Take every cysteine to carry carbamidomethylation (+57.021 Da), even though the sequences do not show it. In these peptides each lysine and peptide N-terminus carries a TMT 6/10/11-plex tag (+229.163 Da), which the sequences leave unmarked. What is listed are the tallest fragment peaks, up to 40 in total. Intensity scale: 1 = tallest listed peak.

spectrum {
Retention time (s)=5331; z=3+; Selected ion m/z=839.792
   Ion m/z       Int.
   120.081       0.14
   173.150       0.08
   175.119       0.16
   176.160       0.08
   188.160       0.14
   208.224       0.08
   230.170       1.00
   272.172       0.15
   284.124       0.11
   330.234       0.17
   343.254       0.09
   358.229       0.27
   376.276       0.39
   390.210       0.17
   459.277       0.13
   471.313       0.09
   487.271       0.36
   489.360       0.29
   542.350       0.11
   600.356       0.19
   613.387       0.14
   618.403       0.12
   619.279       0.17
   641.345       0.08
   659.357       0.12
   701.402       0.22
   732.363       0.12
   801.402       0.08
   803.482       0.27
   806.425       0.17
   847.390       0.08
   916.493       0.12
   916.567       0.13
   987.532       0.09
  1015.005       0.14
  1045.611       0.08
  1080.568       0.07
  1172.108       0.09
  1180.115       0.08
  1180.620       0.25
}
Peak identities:
y1 +K: 376.276
y2 +L: 489.360
y3 +E: 618.403
y5 +GQ: 803.482
y6 +L: 916.567
y7 +E: 1045.611
y17²⁺: 1080.568
b1 +Q: 358.229
b2 +E: 487.271
b3 +L: 600.356
b4 +T: 701.402
b6 +SQ: 916.493
b7 +A: 987.532
b12²⁺: 801.402
b16²⁺: 1015.005
a1: 330.234
a2: 459.277
cleaved tag: 230.170
Best candidate: QELTSQAERAEELGQELK
Confidence: 99%
Modifications: only the fixed ones; Elemental formula: C101[13C]8H183N27[15N]2O38; Matched intensity: 60%; Source protein: Nuclear mitotic apparatus protein 1 (NUMA1, Q14980); Residues: 1313-1330; Order not fixed by the main ion series: S5-Q6, E8-E11, G14-Q15
Further peaks fit a co-eluting peptide: LQAALDDEEAGGRPAMEPGNGSLDLGGDSAGR [z=4] - y1 175.119, y4 390.210, b2 471.313, b3 542.350, b4 613.387, y7 619.279, y8 732.363, y9 847.390

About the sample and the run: Organism of origin: Homo sapiens. Sample details: run type: fraction series; material: cells; fraction: 2. Digestion of the proteins employed trypsin. Acquisition details: instrument Q Exactive HF, fragmentation HCD.